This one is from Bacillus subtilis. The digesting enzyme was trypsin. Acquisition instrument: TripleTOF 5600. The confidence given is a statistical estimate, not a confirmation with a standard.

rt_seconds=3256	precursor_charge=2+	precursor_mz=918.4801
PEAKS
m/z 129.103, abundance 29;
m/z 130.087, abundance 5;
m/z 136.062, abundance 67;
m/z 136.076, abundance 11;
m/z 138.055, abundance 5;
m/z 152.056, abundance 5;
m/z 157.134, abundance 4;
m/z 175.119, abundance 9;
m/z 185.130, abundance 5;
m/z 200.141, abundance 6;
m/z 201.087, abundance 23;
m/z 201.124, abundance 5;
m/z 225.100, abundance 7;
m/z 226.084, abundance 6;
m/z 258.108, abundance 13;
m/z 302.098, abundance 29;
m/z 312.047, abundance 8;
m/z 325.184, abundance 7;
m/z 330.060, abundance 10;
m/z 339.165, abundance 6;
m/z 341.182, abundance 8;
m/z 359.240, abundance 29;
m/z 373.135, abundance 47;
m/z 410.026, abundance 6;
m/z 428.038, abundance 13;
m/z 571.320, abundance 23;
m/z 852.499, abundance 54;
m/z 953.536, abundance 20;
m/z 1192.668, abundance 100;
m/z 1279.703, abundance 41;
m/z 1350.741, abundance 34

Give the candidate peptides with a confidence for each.
#1 DGEAIASPAATPALPDIAR: 99%

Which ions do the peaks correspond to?
157.134 (int AI-CO); 175.119 (y1); 185.130 (int AI); 201.087 (int EA); 258.108 (int GEA); 302.098 (b3); 341.182 (int PAAT); 359.240 (y3); 373.135 (b4); 571.320 (y5); 852.499 (y8); 953.536 (y9); 1192.668 (y12); 1279.703 (y13); 1350.741 (y14)

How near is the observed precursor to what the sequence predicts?
Since the calculated m/z is 918.4785, the error works out to +1.7 ppm.

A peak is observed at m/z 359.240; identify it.
The signal at m/z 359.240 corresponds to y3, namely the last 3 residues (IAR), charge 1+.